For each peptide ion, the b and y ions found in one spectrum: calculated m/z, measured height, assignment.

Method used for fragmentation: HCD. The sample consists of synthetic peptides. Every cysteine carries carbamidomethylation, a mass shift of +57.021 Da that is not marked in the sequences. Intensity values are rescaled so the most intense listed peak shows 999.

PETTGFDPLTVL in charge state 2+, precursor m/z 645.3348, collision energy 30
132.102 168 y1
227.103 111 b2
231.170 351 y2
328.150 101 b3
332.218 39 y3
429.198 51 b4
486.219 42 b5
542.355 62 y5
633.288 225 b6
657.382 17 y6
748.315 999 b7
845.368 20 b8
958.452 144 b9
1059.499 124 b10
1158.568 21 b11

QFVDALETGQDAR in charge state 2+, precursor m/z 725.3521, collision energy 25
175.119 58 y1
246.156 250 y2
276.134 393 b2
361.183 68 y3
375.203 255 b3
445.222 26 y8++
489.242 57 y4
490.230 65 b4
538.254 38 y10++
546.263 360 y5
561.267 103 b5
587.789 49 y11++
647.311 672 y6
661.323 26 y12++
674.351 79 b6
776.353 999 y7
803.393 61 b7
889.437 635 y8
904.441 26 b8
960.474 364 y9
961.463 67 b9
1075.501 766 y10
1174.570 634 y11
1204.548 27 b11
1321.638 47 y12

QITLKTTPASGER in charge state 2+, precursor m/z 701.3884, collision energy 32
175.119 165 y1
242.150 151 b2
304.162 28 y2
343.198 129 b3
456.282 22 b4
473.751 126 y9++
530.293 34 y10++
580.817 190 y11++
616.305 412 y6
637.359 24 y12++
717.353 312 y7
818.400 999 y8
946.495 559 y9
1059.579 184 y10
1160.627 459 y11

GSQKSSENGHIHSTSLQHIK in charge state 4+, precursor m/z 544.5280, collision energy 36
145.061 364 b2
147.113 922 y1
260.197 627 y2
363.219 137 y6++
397.256 610 y3
421.534 237 b12+++
488.246 181 b5
506.726 508 b10++
525.314 400 y4
525.788 244 y9++
563.268 135 b11++
575.278 247 b6
631.797 477 b12++
638.398 436 y5
675.313 165 b13++
679.370 159 y12++
704.321 222 b7
725.430 999 y6
736.392 220 y13++
769.353 180 b15++
800.913 135 y14++
875.385 631 b9
887.945 191 y16++
889.924 152 b17++
913.510 652 y8
1012.444 114 b10
1050.569 453 y9
1125.528 188 b11

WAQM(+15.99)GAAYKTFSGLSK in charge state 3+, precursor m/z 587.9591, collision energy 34
147.113 999 y1
234.145 891 y2
258.124 114 b2
347.229 162 y3
404.250 202 y4
434.250 112 y8++
491.282 443 y5
551.301 110 y10++
615.330 321 y12++
638.351 393 y6
688.848 452 y13++
739.398 960 y7
752.877 294 y14++
788.395 555 y15++
867.493 464 y8
1030.557 250 y9
1101.594 300 y10
1172.631 116 y11
1229.652 244 y12
1376.688 82 y13

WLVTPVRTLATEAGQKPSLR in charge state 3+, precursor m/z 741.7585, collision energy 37
175.119 186 y1
236.648 28 y4++
288.203 35 y2
300.171 459 b2
399.239 66 b3
428.754 66 y8++
472.288 466 y4
500.287 28 b4
600.383 135 y5
728.441 49 y6
764.434 28 y14++
785.463 196 y7
813.968 41 y15++
856.500 187 y8
862.494 443 y16++
913.018 434 y17++
953.557 92 b8
962.552 999 y18++
968.536 37 b18++
985.543 117 y9
1019.094 402 y19++
1086.590 78 y10
1157.627 119 y11
1270.711 31 y12
1371.759 50 y13

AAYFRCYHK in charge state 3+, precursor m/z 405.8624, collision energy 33
143.081 452 b2
147.113 999 y1
284.172 261 y2
455.721 378 y6++
537.253 788 y7++
572.771 429 y8++
607.266 73 y4
910.435 203 y6

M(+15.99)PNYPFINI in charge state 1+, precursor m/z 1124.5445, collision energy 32
245.095 999 b2
246.145 270 y2
359.138 585 b3
359.229 242 y3
506.297 63 y4
522.202 655 b4
603.350 945 y5
879.407 74 b7
993.450 40 b8

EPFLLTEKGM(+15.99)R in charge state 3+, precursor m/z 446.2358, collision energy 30
175.119 50 y1
254.139 74 y4++
318.660 93 y5++
322.154 40 y2
369.184 732 y6++
374.171 67 b3
379.176 215 y3
425.726 999 y7++
482.268 489 y8++
507.271 239 y4
508.277 45 b9++
555.802 424 y9++
604.329 15 y10++
636.313 171 y5
737.361 320 y6
850.445 188 y7

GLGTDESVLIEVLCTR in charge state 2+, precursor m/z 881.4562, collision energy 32
171.113 114 b2
175.119 80 y1
228.134 70 b3
276.167 66 y2
329.182 46 b4
436.197 223 y3
444.209 52 b5
549.281 277 y4
573.251 37 b6
648.350 301 y5
660.284 40 b7
759.352 70 b8
777.392 694 y6
872.436 75 b9
890.476 697 y7
1003.560 999 y8
1102.629 310 y9
1114.563 8 b11
1189.661 392 y10
1318.703 177 y11
1433.730 186 y12
1534.778 23 y13
1591.800 56 y14

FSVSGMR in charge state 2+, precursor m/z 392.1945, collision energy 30
175.119 229 y1
235.108 256 b2
306.159 11 y2
363.181 171 y3
450.213 895 y4
549.281 938 y5
636.313 999 y6